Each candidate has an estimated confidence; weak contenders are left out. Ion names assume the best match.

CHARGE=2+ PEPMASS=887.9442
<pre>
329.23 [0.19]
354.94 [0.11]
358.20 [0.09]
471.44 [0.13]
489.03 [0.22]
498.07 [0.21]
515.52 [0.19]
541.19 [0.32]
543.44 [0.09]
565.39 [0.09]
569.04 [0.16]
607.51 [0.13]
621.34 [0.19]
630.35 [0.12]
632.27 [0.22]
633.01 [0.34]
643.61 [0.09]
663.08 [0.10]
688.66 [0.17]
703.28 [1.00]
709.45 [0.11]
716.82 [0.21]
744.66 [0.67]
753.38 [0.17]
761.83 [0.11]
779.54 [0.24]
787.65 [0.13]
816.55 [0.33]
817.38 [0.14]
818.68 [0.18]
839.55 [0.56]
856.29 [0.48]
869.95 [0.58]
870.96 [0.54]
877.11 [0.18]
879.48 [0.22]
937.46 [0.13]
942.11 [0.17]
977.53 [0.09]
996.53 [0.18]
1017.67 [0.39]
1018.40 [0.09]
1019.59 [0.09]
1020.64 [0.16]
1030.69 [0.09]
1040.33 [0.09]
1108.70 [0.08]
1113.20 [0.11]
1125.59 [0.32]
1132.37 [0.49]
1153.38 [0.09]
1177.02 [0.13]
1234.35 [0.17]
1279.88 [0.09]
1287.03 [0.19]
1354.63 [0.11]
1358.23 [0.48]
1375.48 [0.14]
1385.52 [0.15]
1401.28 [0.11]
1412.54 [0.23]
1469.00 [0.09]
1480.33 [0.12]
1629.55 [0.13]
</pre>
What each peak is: 632.27 is y5, 703.28 is y6, 816.55 is y7, 1017.67 is y9, 1132.37 is y10, 744.66 is y13^2, 515.52 is b5, 1125.59 is b11-18, 817.38 is y7 isotope
Putative peptide: LSSLNQDNSLAE[+14.0157]DNLK (85%)
Modifications: methylation on E12
Molecular formula: C73H123N21O30
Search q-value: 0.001
From protein: Thyroid receptor-interacting protein 11 (TRIP11, Q15643)
Taxon: Homo sapiens
Observed mass: 1773.874 Da

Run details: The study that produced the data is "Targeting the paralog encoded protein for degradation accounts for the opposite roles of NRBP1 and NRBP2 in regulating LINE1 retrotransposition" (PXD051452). The specimen is from Homo sapiens. Experimental condition: strain: MCF-7; material: cells; extract: immunoprecipitate, in-gel trypsin digest. Digestion was done with trypsin. MS2 resolution: low (0.5 m/z tolerance).